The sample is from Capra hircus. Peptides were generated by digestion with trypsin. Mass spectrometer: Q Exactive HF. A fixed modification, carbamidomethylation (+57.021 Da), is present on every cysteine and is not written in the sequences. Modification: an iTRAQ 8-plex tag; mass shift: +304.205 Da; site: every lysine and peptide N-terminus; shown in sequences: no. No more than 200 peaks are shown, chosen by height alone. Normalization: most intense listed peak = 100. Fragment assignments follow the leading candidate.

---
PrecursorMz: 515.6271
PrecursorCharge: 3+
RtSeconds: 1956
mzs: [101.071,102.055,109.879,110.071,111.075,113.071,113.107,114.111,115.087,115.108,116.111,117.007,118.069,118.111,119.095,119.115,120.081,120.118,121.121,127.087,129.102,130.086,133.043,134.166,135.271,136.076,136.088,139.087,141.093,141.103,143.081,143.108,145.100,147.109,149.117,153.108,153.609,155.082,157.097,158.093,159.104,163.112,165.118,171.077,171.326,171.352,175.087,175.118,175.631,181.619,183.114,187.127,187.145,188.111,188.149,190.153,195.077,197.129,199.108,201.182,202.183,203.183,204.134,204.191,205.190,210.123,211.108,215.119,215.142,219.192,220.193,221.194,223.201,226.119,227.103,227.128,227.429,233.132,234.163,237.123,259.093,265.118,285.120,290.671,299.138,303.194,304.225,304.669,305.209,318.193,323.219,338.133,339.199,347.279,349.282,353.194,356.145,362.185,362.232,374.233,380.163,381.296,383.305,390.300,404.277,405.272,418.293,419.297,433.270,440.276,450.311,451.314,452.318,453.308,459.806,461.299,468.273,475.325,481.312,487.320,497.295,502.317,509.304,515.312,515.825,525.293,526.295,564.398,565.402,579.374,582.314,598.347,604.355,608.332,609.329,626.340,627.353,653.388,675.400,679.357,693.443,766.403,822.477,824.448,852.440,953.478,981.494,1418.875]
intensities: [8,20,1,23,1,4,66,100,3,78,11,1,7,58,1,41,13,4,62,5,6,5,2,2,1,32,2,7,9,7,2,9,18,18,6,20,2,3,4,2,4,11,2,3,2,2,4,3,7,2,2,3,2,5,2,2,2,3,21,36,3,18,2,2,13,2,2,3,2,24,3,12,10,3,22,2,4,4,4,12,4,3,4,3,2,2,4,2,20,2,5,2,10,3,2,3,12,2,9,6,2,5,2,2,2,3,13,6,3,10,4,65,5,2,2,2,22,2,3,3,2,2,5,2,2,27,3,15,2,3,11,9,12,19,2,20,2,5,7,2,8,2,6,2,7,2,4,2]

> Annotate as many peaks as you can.
451.314: y1 | 564.398: y2 | 693.443: y3 | 822.477: y4 | 468.273: b1 | 525.293: b2 | 626.340: b3 | 852.440: b5 | 608.332: b3-H2O | 440.276: a1 | 497.295: a2 | 598.347: a3 | 338.133: internal-PEE-H2O | 356.145: internal-PEE | 102.055: immonium E | 136.076: immonium Y | 305.209: intact tag | 113.107: reporter ion | 114.111: reporter ion | 115.108: reporter ion | 116.111: reporter ion | 118.111: reporter ion | 119.115: reporter ion | 120.118: reporter ion | 121.121: reporter ion | 452.318: y1 isotope | 526.295: b2 isotope | 565.402: y2 isotope

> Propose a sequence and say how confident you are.
YGTPEELK
Match probability: 99%